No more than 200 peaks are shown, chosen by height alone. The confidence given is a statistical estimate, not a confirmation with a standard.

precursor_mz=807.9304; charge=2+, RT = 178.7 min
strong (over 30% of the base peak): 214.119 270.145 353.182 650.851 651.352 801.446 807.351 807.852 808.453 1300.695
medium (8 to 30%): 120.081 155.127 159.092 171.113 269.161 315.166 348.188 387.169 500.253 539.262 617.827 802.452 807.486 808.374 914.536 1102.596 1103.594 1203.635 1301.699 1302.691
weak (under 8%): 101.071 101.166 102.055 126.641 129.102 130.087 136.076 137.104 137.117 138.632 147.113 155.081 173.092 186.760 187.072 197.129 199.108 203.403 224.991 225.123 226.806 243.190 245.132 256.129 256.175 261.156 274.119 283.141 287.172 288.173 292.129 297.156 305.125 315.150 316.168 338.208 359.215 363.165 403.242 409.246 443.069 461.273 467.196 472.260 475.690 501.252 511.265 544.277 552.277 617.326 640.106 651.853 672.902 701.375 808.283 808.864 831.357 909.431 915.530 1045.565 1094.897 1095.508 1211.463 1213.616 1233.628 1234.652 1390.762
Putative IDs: {"[Carbamyl]-GLTPTGMLPSGVLSGGK": "99%"}
Elemental formula: C69H119N19O23S
Protein match: Protein phosphatase 3 catalytic subunit alpha (PPP3CA, Q08209)
Protein positions: 425-441
Neutral mass: 1613.846 Da
Residues whose order the peaks leave open: G1-L2, P9-V12
Peak annotations:
y1-H2O 129.102
y1-NH3 130.087
y1 147.113
int. TP-CO 171.113
int. TP 199.108
b2 214.119
int. ML 245.132
int. PTG 256.129
y3 261.156
a3 287.172
b3-H2O 297.156
b3 315.166
b3 M+1 316.168
y4 348.188
int. PTGM 387.169
y5 461.273
int. PTGML 500.253
int. PTGML M+1 501.252
b6-H2O 552.277
y14++ 650.851
y14++ M+1 651.352
y14++ M+2 651.853
y15++ 701.375
y9 801.446
y9 M+1 802.452
y10 914.536
y11 1045.565
y12 1102.596
y12 M+1 1103.594
y13 1203.635
y14 1300.695
y14 M+1 1301.699
y14 M+2 1302.691

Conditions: The material is from Homo sapiens. Sample conditions: material: cells; strain: 143B.TK- and its rho0 derivative (mixed); method: SILAC labelling, Q Exactive; silac mix: rho0 cells versus parental 143B.TK- cells. Protein digestion was performed with trypsin. These are HCD spectra.